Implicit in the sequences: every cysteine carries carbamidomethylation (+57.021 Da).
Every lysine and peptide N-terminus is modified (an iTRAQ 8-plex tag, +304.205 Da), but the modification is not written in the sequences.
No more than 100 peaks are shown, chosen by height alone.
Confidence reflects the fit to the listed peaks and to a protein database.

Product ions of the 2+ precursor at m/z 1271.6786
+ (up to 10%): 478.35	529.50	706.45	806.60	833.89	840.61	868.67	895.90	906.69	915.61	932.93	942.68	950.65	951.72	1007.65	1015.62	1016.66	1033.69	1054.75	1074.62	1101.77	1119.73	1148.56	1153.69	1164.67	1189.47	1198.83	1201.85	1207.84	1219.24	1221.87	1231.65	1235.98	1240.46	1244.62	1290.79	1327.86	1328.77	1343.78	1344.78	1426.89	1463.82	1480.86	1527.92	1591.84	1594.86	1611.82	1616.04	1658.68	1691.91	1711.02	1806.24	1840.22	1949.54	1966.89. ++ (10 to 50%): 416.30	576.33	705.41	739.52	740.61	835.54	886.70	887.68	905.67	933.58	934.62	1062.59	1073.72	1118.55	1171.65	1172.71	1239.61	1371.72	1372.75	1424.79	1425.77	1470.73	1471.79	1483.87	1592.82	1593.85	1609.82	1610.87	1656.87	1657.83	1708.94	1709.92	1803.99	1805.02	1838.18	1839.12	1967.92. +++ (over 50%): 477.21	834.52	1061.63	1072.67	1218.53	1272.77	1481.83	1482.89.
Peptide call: GDVEEVQGPGVVGEFPIISPGR [99%]
Precursor error: +1.8 ppm
Share of listed intensity explained: 73%
Backbone bonds with an ion: 15 of 21
Protein: F-box only protein 3 (Fbxo3, D4ABP9)
Neutral mass: 2541.343 Da
Order taken from the database: G1-D2, G10-V11, P16-I17, S19-R22
Assigned peaks: 416.30: y4; 477.21: b2; 478.35: b2 isotope; 529.50: y5; 576.33: b3; 705.41: b4; 706.45: b4 isotope; 739.52: y7; 740.61: y7 isotope; 806.60: a5; 834.52: b5; 835.54: b5 isotope; 868.67: y8-H2O; 886.70: y8; 887.68: y8 isotope; 905.67: a6; 915.61: b6-H2O; 933.58: b6; 934.62: b6 isotope; 1015.62: y9; 1061.63: b7; 1062.59: b7 isotope; 1072.67: y10; 1073.72: y10 isotope; 1118.55: b8; 1119.73: b8 isotope; 1153.69: y11-H2O; 1171.65: y11; 1172.71: y11 isotope; 1244.62: a10; 1327.86: y13; 1328.77: y13 isotope; 1343.78: a11; 1371.72: b11; 1372.75: b11 isotope; 1424.79: y14; 1425.77: y14 isotope; 1463.82: y15-H2O; 1470.73: b12; 1471.79: b12 isotope; 1481.83: y15; 1482.89: y15 isotope; 1527.92: b13; 1591.84: y16-H2O; 1609.82: y16; 1610.87: y16 isotope; 1656.87: b14; 1657.83: b14 isotope; 1691.91: y17-NH3; 1708.94: y17; 1709.92: y17 isotope; 1803.99: b15; 1805.02: b15 isotope; 1838.18: y18; 1839.12: y18 isotope; 1966.89: y19; 1967.92: y19 isotope

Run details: Sample from Rattus rattus. Conditions of this sample: material: INS-1E insulinoma cells; strain: INS-1E. Digestion: trypsin. The fragmentation method was CID, and the measurements were made on LTQ Orbitrap Velos. Fragment masses are of low resolution, good to about 0.5 m/z.